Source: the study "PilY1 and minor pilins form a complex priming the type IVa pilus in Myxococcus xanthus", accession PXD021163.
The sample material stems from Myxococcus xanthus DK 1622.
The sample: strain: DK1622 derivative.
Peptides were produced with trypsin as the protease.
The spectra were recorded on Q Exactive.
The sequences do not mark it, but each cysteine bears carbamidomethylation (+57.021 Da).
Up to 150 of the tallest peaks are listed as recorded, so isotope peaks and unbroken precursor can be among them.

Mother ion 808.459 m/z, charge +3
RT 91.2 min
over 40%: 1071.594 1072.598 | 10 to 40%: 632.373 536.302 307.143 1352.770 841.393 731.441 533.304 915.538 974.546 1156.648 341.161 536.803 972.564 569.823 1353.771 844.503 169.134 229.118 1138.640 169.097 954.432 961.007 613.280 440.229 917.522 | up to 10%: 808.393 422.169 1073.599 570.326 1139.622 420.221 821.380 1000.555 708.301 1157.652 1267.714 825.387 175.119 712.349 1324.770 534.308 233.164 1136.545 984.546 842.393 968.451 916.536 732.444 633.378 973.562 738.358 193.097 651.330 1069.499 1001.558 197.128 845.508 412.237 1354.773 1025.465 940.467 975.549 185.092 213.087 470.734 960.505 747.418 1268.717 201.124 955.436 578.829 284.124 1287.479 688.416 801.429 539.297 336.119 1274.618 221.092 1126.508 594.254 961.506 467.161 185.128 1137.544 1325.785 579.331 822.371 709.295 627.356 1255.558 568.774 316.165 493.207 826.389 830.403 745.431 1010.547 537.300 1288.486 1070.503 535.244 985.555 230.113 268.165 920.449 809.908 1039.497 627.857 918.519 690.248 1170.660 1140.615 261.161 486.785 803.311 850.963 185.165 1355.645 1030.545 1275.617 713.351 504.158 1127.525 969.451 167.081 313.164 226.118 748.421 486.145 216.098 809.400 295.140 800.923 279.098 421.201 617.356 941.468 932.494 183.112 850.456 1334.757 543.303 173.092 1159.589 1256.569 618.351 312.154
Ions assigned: 175.119 y(1), 420.221 y(4), 533.304 y(5), 632.373 y(6), 731.441 y(7), 917.522 y(8), 974.546 y(9), 1071.594 y(10), 536.302 y(10)++, 1170.660 y(11), 1267.714 y(12), 169.097 b(2), 226.118 b(3), 688.416 b(7), 745.431 b(8), 844.503 b(9), 915.538 b(10), 972.564 b(11), 486.785 b(11)++, 1156.648 b(13), 578.829 b(13)++, 627.356 b(14)++, 1352.770 b(15), 316.165 y(3)-NH3, 984.546 y(20)-H2O++, 1138.640 b(13)-H2O, 569.823 b(13)-H2O++, 618.351 b(14)-H2O++, 1334.757 b(15)-H2O, 1324.770 a(15), 167.081 int PS-H2O, 169.134 int PV-CO, 183.112 int IS-H2O, 185.092 int PS, 197.128 int PV, 201.124 int IS, 268.165 int PGL, 341.161 int PGW, 440.229 int VPGW, 539.297 int PGWVV, 534.308 y(5) isotope, 536.803 y(10)++ isotope, 537.300 y(10)++ 2nd isotope, 570.326 b(13)-H2O++ isotope, 579.331 b(13)++ isotope, 627.857 b(14)++ isotope, 633.378 y(6) isotope, 732.444 y(7) isotope, 845.508 b(9) isotope, 916.536 b(10) isotope, 918.519 y(8) isotope, 973.562 b(11) isotope, 975.549 y(9) isotope, 1072.598 y(10) isotope, 1073.599 y(10) 2nd isotope, 1157.652 b(13) isotope, 1268.717 y(12) isotope, 1353.771 b(15) isotope, 1354.773 b(15) 2nd isotope
Assignment: APGLVLHGVAGPSPVPGWVVISSAR
Posterior probability: 0.99
Lower-ranked matches: none close
Formula: C112H179N31O29 | Matched intensity: 58% | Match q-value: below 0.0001 | Protein match: HIT domain-containing protein (MXAN_0521, Q1DEY3) | Organism: Myxococcus xanthus | Precursor neutral mass: 2422.355 Da | Order taken from the database: A1-P2, L4-H7, P12-S13, S22-A24